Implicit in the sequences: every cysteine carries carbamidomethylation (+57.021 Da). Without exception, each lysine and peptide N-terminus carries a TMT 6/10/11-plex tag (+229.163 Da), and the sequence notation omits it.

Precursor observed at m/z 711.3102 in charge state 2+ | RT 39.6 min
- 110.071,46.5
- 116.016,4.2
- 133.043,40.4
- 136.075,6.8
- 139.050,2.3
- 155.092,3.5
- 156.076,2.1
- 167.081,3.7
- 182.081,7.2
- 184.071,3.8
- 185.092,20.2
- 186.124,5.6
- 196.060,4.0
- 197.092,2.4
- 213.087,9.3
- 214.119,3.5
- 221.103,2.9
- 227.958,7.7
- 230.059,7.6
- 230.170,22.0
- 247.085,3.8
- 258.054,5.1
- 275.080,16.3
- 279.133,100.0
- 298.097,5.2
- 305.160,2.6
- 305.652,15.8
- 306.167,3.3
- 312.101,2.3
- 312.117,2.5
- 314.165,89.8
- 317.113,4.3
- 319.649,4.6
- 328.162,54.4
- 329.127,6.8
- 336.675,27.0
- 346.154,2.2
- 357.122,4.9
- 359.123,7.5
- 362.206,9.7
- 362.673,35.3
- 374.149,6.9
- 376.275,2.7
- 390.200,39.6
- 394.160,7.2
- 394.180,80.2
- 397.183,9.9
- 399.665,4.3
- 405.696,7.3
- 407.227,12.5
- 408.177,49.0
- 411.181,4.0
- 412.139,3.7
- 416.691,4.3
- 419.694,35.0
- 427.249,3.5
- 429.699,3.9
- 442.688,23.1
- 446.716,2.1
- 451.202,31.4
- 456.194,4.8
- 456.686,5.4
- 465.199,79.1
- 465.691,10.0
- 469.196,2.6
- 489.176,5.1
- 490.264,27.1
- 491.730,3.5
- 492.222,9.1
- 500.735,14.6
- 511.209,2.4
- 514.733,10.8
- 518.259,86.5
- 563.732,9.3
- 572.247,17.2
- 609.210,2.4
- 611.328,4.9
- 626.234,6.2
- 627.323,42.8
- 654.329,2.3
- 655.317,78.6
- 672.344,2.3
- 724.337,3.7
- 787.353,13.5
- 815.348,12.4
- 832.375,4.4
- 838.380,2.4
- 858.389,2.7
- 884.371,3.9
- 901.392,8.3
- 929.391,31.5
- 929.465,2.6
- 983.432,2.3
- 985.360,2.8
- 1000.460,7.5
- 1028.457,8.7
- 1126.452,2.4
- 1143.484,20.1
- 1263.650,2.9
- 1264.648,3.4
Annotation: [(110.071, "imm. H"), (133.043, "imm. C(cam)"), (136.075, "imm. Y"), (182.081, "y1"), (185.092, "DP-28 internal"), (186.124, "NV-28 internal"), (213.087, "DP internal"), (214.119, "NV internal"), (230.170, "cleaved tag"), (247.085, "CN-28 internal"), (275.080, "CN internal"), (279.133, "y2"), (298.097, "HC internal"), (362.206, "a1"), (374.149, "CNV internal"), (390.200, "b1"), (394.160, "y3"), (399.665, "b4-17^2"), (408.177, "b4^2"), (412.139, "HCN internal"), (456.194, "b5-18^2"), (456.686, "b5-17^2"), (465.199, "b5^2"), (489.176, "CNVD internal"), (490.264, "a2"), (511.209, "HCNV internal"), (514.733, "b6^2"), (518.259, "b2"), (563.732, "b7-17^2"), (572.247, "b7^2"), (627.323, "a3"), (655.317, "b3"), (787.353, "a4"), (815.348, "b4"), (901.392, "a5"), (929.391, "b5"), (1000.460, "a6"), (1028.457, "b6"), (1126.452, "b7-17"), (1143.484, "b7")]
Best match: CQHCNVDPY (firm, 99%)
Chemical formula: C56[13C]4H89N16[15N]O19S2
Theoretical neutral mass: 1420.6067 Da
Precursor mass error: -0.6 ppm
Matched intensity: 59%
Cleavages seen: 8 of 8
From protein: Bomanin bicipital 3, isoform A (BomBc3, Q9VD48)
Protein positions: 90-98
Order taken from the database: none

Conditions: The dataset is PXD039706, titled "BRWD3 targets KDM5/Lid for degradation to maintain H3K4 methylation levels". The sample was taken from Drosophila melanogaster. Sample conditions: material: embryos; time: 18-24 h after egg laying; extract: anti-HA immunoprecipitation; mixed conditions: BRWD3-HA IP and Oregon-R control IP, 3 replicates each. Protease: trypsin. The peptide ions were fragmented by HCD; the mass spectrometer was Orbitrap Fusion.